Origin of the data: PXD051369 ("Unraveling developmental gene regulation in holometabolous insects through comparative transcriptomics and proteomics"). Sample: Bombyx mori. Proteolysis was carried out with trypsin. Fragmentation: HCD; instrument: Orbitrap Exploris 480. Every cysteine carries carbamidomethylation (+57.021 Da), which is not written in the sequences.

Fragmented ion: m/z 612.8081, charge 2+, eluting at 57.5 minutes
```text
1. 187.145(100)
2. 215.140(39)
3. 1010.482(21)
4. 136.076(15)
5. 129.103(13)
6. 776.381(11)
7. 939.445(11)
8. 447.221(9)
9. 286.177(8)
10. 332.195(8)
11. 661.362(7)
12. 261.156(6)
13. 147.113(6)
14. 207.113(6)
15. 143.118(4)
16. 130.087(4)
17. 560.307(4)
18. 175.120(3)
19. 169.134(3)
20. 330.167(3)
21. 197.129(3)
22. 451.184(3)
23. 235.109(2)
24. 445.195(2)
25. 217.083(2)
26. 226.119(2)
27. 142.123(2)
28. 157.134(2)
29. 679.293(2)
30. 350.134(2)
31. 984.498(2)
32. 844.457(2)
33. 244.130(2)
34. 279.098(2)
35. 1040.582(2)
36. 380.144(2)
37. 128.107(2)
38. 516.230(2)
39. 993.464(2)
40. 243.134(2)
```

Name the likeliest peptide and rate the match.
TLAYDTLDANK, probability 99%

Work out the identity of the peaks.
129.103  y1-H2O
130.087  y1-NH3
136.076  imm Y
147.113  y1
187.145  a2
197.129  b2-H2O
207.113  AY-CO internal
215.140  b2
217.083  DT internal
235.109  AY internal
244.130  y2-NH3
261.156  y2
279.098  YD internal
286.177  b3
330.167  DTL internal
332.195  y3
350.134  AYD internal
380.144  YDT internal
445.195  DTLD internal
447.221  y4
451.184  AYDT internal
560.307  y5
776.381  y7
939.445  y8
993.464  y9-NH3
1010.482  y9

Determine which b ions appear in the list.
b2 and b3.

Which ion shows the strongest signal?
Identity of m/z 187.145: a2 - the first 2 residues (TL), charge 1+, minus CO.